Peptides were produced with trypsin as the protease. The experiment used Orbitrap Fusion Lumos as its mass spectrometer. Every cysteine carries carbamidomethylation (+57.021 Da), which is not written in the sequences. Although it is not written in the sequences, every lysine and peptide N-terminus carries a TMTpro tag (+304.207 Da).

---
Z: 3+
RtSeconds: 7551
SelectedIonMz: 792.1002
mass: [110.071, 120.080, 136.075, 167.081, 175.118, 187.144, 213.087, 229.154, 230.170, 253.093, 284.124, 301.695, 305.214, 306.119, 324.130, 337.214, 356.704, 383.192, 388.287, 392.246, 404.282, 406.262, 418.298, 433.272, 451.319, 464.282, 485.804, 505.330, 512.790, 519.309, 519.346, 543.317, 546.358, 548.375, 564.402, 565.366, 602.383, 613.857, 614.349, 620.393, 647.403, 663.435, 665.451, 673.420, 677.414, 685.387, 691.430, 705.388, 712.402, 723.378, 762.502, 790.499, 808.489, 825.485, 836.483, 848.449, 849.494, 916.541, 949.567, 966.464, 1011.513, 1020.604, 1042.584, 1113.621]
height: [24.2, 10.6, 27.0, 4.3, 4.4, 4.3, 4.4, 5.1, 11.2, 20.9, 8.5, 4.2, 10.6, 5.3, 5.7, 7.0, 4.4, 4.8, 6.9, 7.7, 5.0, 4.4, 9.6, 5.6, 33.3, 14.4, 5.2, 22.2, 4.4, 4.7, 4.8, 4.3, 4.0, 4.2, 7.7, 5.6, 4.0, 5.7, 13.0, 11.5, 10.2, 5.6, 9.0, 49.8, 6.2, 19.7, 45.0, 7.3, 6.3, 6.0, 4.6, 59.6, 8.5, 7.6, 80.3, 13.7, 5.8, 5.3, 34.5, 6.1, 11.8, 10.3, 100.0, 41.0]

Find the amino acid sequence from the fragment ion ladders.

At charge 3+, a precursor m/z of 792.1002 gives a neutral mass of 2373.279 Da.

y series (read from the C-terminus; start 19.018, water plus a proton):
y1 451.319: +432.301 = K(+304.21)
y2 614.349: +163.030 = M(+31.99)
y3 685.387: +71.038 = A
y4 848.449: +163.062 = Y
y5 1011.513: +163.064 = Y
The whole peptide (MH+) lies 1362.77 above the last y ion, matching a stretch of undetermined residues

b ions: N-terminus first, starting mass one proton (1.007):
b1 392.246: +391.239 = S with the terminal +304.21
b2 505.330: +113.084 = L/I
b3 602.383: +97.053 = P
b4 673.420: +71.037 = A
b5 836.483: +163.063 = Y
b6 949.567: +113.084 = L/I
b7 1020.604: +71.037 = A

b 1020.604 plus y 1011.513 differs from the neutral mass plus two protons by 343.18 = a stretch of undetermined residues

Result: SLPAYLA{343.18}YYAM[Dioxidation]K, incomplete where a mass is shown. Read L as L or I.

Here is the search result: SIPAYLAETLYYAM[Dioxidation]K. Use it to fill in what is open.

- ETL: calculated 343.174, observed 343.18
The whole peptide comes to 2373.279 Da, against 2373.279 measured.

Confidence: fairly high
Labelled peaks:
m/z 836.483: b5
m/z 673.420: b4
m/z 949.567: b6
m/z 451.319: y1
m/z 136.075: imm. Y
m/z 505.330: b2
m/z 685.387: y3
m/z 848.449: y4
m/z 614.349: y2
m/z 1011.513: y5
m/z 305.214: intact tag
m/z 1020.604: b7
m/z 808.489: a5
m/z 392.246: b1
m/z 602.383: b3